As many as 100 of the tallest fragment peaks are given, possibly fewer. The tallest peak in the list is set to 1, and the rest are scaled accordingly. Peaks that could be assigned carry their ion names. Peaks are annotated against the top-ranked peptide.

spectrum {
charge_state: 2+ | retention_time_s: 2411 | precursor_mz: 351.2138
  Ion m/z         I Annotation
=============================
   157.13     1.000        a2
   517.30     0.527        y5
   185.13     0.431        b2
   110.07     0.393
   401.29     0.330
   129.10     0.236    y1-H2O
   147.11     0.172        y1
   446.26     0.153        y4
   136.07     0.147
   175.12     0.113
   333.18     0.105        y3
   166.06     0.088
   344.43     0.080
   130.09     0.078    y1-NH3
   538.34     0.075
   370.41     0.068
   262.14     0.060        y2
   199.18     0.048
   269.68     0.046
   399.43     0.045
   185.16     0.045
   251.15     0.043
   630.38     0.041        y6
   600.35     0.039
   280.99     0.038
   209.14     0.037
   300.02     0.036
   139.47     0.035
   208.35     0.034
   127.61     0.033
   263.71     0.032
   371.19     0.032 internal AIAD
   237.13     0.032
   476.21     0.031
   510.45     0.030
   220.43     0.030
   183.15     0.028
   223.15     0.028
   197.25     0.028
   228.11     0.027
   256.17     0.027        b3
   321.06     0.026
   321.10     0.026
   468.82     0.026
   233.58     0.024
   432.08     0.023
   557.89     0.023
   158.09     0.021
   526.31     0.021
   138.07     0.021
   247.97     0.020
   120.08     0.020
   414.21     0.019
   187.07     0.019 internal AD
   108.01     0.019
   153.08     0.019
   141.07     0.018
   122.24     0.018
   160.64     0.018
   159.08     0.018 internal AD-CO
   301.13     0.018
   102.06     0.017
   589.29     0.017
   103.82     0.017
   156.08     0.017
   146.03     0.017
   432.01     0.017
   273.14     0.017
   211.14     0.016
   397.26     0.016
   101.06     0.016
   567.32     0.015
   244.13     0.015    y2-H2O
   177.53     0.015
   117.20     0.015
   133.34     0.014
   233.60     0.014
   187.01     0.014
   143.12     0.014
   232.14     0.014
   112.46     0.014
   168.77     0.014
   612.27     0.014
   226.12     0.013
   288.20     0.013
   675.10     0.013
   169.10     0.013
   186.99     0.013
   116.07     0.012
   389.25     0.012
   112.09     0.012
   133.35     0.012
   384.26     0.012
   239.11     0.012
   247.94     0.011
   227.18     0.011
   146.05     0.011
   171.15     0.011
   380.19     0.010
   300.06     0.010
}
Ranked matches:
#1 ALAIADK: very high
Chemical formula: C31H56N8O10
Theoretical neutral mass: 700.4119 Da
Precursor error: +1.6 ppm
Share of listed intensity explained: 50%
Cleavages seen: 6 of 6
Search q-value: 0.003
Protein match: Glycine--tRNA ligase beta subunit (glyS, P67031)
Protein positions: 451-457

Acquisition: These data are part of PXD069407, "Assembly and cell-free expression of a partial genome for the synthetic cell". A multicistronic plasmid carrying several genes relevant to a synthetic cell, forming a partial minimal genome, was expressed in the recombinant PURE cell-free system. The sample: material: cell-free expression reaction (PURE system); time: 16 h at 37 °C; extract: tryptic digest. Proteins were proteolysed with trypsin. Spectrometer: Q Exactive.